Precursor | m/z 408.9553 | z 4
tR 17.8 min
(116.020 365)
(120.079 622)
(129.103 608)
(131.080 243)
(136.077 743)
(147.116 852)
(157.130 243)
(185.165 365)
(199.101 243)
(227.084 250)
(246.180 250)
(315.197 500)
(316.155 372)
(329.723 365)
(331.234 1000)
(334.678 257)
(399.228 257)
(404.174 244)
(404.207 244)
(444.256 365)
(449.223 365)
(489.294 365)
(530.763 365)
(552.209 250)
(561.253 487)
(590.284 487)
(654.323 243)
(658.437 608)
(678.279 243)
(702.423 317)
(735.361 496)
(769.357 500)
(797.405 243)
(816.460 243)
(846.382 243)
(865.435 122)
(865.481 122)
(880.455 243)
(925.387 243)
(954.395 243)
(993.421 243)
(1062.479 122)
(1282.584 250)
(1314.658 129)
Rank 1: KSVEEYKDC(cam)YLAK
Match confidence: 0.99
Molecular formula: C72H113N17O24S; Monoisotopic mass: 1631.7865 Da; Precursor error: +3.4 ppm; Explained intensity: 33%; Cleavages seen: 6 of 12; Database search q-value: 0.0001; Neutral mass: 1631.792 Da; Stretches of unproven order: K1-V3, C9-Y10, L11-K13
Ions assigned: 129.103 -> y1-18, 136.077 -> immonium Y, 315.197 -> b3, 331.234 -> y3, 449.223 -> y7^2, 530.763 -> y8^2, 552.209 -> internal-DC(cam)YL, 561.253 -> b9-18^2, 654.323 -> y5, 769.357 -> y6

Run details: Species: Cyprinus carpio. The study examines how common carp skin mucus proteins change after exposure to the ciliate parasite Ichthyophthirius multifiliis. Fish were exposed by cohabitation with naturally infected gourami, and their skin mucus was sampled at 1 and 9 days post-exposure, alongside non-exposed controls (3 fish per group). Proteolytic enzyme: trypsin. Measured on TripleTOF 5600.